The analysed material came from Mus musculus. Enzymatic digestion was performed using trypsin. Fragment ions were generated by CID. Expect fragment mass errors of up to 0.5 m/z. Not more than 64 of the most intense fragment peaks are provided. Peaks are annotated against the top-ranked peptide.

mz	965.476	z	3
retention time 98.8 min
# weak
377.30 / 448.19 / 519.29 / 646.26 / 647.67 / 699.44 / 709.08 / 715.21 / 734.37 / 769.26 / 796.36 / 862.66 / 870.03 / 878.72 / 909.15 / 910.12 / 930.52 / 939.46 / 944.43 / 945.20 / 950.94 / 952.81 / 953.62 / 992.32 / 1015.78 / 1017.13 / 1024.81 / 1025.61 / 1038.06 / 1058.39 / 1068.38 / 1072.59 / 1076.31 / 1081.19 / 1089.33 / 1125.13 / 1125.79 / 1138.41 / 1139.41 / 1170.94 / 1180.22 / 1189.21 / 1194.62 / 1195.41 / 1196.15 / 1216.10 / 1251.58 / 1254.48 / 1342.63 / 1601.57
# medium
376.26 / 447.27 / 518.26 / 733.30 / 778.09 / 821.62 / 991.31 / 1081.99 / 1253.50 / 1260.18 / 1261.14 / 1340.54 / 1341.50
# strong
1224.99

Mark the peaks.
376.26  y(1) +K[+229.1629]
447.27  y(2) +A
518.26  y(3) +A
646.26  y(4) +Q
733.30  y(5) +S
647.67  y(9)++
778.09  y(11)++ +PY
821.62  y(12)++ +S
878.72  y(13)++ +D
1017.13  y(15)++ +EF
699.44  b(5)
991.31  b(7) +YE
1138.41  b(8) +F
1253.50  b(9) +D
1340.54  b(10) +S
1024.81  b(15)++
1081.99  b(16)++ +I
1125.13  b(17)++ +S
1224.99  b(19)++ +QA
1260.18  b(20)++ +A
944.43  y(7)-NH3
1058.39  y(8)-H2O
377.30  y(1) isotope
448.19  y(2) isotope
519.29  y(3) isotope
734.37  y(5) isotope
992.32  b(7) isotope
1139.41  b(8) isotope
1254.48  b(9) isotope
1341.50  b(10) isotope

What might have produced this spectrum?
* [+229.1629]-ILAGDYEFDSPYW[+31.9898]DDISQAAK[+229.1629] | high

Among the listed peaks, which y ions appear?
y1, y2, y3, y4, y5, y9, y11, y12, y13 and y15.

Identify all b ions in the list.
b5, b7, b8, b9, b10, b15, b16, b17, b19 and b20.

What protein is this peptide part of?
CaM kinase-like vesicle-associated protein (Camkv, Q3UHL1), residues 240 to 260.

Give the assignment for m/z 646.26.
The peak at m/z 646.26 belongs to y(4), i.e. the last 4 residues (QAAK), charge 1+.